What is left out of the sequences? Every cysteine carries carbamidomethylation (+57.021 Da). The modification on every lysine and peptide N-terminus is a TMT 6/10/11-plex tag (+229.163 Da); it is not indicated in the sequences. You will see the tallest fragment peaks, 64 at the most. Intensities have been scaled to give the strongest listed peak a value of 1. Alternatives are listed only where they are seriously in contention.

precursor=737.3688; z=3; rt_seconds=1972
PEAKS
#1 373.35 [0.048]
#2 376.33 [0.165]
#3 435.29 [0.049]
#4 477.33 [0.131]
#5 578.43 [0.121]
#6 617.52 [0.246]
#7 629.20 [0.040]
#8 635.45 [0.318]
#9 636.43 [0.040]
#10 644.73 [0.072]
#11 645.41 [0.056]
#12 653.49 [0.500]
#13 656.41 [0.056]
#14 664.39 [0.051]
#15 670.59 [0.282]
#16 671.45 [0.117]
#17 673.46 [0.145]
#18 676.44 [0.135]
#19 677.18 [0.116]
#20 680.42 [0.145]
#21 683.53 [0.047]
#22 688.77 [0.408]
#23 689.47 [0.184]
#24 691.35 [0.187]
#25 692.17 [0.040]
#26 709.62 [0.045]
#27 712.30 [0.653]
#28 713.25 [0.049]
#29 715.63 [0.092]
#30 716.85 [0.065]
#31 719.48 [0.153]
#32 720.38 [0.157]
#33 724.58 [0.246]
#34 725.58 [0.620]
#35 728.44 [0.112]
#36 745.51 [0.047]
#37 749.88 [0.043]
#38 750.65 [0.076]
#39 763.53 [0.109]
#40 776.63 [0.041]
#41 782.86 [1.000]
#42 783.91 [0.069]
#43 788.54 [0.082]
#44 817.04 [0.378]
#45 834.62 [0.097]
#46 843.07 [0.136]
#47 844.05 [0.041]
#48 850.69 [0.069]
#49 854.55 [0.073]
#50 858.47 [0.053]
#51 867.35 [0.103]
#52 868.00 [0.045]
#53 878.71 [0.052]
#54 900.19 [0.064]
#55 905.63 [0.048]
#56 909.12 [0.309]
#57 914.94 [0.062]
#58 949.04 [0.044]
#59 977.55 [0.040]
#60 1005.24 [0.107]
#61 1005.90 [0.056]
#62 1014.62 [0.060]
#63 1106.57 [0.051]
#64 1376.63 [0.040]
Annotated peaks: y_1 376.33, y_2 477.33, y_3 578.43, y_10^2 or y_4-H2O 617.52, y_4 635.45, y_4 M+1 636.43, b_10^2 653.49, b_11^2 688.77, b_12-H2O^2 715.63, a_5 720.38, b_12^2 724.58, y_5-H2O 745.51, y_5 763.53, b_13^2 788.54, b_14^2 817.04, y_6 834.62, b_15-H2O^2 858.47, b_15^2 or y_15-H2O^2 867.35, y_7 905.63, b_16-H2O^2 909.12, b_7 977.55, b_8 1106.57, b_11 1376.63
Best match: DDSNSTQEQAAAQGTTK
Conf.: 99%
Theoretical neutral mass: 2209.0864 Da
Precursor mass error: -0.8 ppm
Explained intensity: 41%
Cleavages seen: 9 of 16
Source protein: HIRA-interacting protein 3 (Hirip3, Q8BLH7)
Protein positions: 362-378
Measured neutral mass: 2209.085 Da
Order taken from the database: D1-Q7, Q9-A10

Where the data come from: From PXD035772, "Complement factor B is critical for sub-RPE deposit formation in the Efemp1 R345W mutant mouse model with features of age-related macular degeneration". Sample from Mus musculus. The digest was prepared with trypsin. Precursors were fragmented using CID; instrument: Orbitrap Fusion Lumos. Fragment tolerance: 0.5 m/z.